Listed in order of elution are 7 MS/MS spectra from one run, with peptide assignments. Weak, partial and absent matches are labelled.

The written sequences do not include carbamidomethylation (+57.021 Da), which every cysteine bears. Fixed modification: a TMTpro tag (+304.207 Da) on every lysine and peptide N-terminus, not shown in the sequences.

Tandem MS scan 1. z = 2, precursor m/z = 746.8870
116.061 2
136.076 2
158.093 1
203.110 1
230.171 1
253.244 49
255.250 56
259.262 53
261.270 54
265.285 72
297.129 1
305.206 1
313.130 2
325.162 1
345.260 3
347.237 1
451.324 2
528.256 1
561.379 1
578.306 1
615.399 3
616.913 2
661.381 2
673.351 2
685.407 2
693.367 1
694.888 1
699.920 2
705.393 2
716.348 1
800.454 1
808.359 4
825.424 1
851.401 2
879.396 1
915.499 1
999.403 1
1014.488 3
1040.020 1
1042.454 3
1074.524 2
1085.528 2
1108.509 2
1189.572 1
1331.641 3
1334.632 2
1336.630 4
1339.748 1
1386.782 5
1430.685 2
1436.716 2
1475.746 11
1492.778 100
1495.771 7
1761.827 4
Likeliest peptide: NCNDAYK, highly likely, 90%
Formula: C51[13C]14H103N13[15N]4O20S | Precursor error: -2.9 ppm | Matched intensity: 25% | Cleavages seen: 5 of 6 | Residues whose order the peaks leave open: C2-N3
Peaks accounted for: 1492.778 (precursor), 808.359 (b4), 1042.454 (b6), 451.324 (y1), 851.401 (a5), 685.407 (y3), 1074.524 (y6), 136.076 (Imm-Y), 800.454 (y4), 879.396 (b5)

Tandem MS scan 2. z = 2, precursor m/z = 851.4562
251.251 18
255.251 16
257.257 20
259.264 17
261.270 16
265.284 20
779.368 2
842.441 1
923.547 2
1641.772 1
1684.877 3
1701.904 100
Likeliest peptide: CAQDLGNSTK, about even, 60%; alternatively another sequence or form, about even, 40%
Peaks accounted for: 1701.904 (precursor), 779.368 (b4), 923.547 (y6), 842.441 (precursor-H2O++)

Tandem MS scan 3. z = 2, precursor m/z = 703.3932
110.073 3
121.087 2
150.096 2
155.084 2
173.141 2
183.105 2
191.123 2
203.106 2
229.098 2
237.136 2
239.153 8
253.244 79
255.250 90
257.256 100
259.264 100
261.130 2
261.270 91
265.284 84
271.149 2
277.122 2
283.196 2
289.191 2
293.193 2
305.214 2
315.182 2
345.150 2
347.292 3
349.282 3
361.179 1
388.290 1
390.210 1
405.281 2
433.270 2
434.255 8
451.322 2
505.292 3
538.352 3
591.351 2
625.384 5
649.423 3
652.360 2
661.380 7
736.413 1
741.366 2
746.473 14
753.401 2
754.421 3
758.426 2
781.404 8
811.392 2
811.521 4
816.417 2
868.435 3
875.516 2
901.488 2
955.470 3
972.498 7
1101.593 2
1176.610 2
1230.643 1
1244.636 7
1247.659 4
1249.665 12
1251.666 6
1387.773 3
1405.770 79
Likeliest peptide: EAFESSK, highly likely, 90%
Formula: C50[13C]14H102N10[15N]4O20 | Precursor error: -2.0 ppm | Matched intensity: 15% | Cleavages seen: 6 of 6 | Residues whose order the peaks leave open: none
Peaks accounted for: 1405.770 (precursor), 781.404 (b4), 434.255 (b1), 625.384 (y3), 754.421 (y4), 505.292 (b2), 955.470 (b6), 868.435 (b5), 538.352 (y2), 901.488 (y5), 305.214 (tag ion), 451.322 (y1), 652.360 (b3), 736.413 (y4-H2O)
Probable second peptide in the scan: QVEPPTK (2+), giving 649.423 (y3), 661.380 (b3), 746.473 (y4), 875.516 (y5)

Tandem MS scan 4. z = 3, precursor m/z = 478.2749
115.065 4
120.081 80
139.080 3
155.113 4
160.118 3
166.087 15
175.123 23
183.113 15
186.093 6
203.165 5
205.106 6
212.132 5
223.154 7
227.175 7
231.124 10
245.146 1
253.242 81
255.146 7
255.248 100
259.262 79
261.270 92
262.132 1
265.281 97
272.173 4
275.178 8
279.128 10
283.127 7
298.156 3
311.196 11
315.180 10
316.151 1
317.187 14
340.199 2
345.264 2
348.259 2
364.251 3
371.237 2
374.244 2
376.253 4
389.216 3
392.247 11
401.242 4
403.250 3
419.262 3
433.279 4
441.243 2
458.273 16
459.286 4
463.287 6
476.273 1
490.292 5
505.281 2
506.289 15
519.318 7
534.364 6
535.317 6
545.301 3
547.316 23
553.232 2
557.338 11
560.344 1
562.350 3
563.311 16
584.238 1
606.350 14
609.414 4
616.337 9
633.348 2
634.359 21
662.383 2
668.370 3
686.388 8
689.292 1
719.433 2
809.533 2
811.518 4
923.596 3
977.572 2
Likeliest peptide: AGGGSIEVSVPR, highly likely, 90%
Formula: C55[13C]7H106N16[15N]2O20 | Precursor error: +1.6 ppm | Matched intensity: 13% | Cleavages seen: 10 of 11 | Residues whose order the peaks leave open: P11-R12
Peaks accounted for: 547.316 (b4), 634.359 (b5), 458.273 (y4), 557.338 (y5), 315.180 (y9+++), 616.337 (b5-H2O), 686.388 (y6), 255.146 (y2-NH3), 490.292 (b3), 433.279 (b2), 272.173 (y2), 376.253 (b1), 668.370 (y6-H2O), 371.237 (y3), 348.259 (a1), 441.243 (y4-NH3)

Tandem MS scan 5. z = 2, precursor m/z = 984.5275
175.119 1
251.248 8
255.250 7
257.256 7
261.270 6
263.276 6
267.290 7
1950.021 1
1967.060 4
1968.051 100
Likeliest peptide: EGYLQIGATTQQAQR, about even, 60%; alternatively another sequence or form, about even, 40%
Peaks accounted for: 1968.051 (precursor), 175.119 (y1)

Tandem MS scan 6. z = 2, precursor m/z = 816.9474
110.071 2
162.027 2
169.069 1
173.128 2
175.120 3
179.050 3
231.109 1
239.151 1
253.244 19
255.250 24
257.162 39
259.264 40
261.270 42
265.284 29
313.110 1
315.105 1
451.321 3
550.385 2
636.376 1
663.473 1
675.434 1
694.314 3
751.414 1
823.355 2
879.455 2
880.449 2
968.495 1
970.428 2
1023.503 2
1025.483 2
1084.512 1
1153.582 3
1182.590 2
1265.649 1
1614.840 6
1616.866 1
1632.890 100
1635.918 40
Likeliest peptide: NCDEFLVK, highly likely, 90%
Formula: C60[13C]14H119N13[15N]4O21S | Precursor error: -2.2 ppm | Matched intensity: 29% | Cleavages seen: 5 of 7 | Residues whose order the peaks leave open: N1-D3
Peaks accounted for: 1632.890 (precursor), 451.321 (y1), 694.314 (b3), 970.428 (b5), 823.355 (b4), 1182.590 (b7), 550.385 (y2), 663.473 (y3)

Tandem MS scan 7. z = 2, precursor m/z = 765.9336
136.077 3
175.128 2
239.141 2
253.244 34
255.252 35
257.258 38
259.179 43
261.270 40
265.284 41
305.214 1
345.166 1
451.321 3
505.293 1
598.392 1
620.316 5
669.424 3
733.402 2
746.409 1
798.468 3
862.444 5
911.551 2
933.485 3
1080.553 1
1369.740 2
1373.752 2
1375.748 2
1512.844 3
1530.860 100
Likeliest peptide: AEDIEAFK, highly likely, 90%
Formula: C57[13C]14H113N11[15N]4O21 | Precursor error: -3.9 ppm | Matched intensity: 34% | Cleavages seen: 6 of 7 | Protein: Acetyltransferase component of pyruvate dehydrogenase complex (Dlat, G3H2H5) | Residues whose order the peaks leave open: A1-E2
Peaks accounted for: 1530.860 (precursor), 620.316 (b3), 862.444 (b5), 451.321 (y1), 933.485 (b6), 798.468 (y4), 669.424 (y3), 911.551 (y5), 733.402 (b4), 1080.553 (b7), 598.392 (y2), 505.293 (b2), 305.214 (tag ion)

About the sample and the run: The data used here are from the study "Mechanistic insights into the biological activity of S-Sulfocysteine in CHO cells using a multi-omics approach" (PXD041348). The sample was taken from Cricetulus griseus. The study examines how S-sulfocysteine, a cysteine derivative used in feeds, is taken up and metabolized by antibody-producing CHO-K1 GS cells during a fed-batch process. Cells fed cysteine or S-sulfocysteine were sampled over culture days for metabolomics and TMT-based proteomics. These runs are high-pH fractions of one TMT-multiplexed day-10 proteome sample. Experimental condition: run type: fraction series; strain: CHO-K1 GS; material: cells; extract: tryptic peptides, high pH reversed-phase fraction; fraction: fraction 2. Digest: trypsin. Recorded on timsTOF Pro.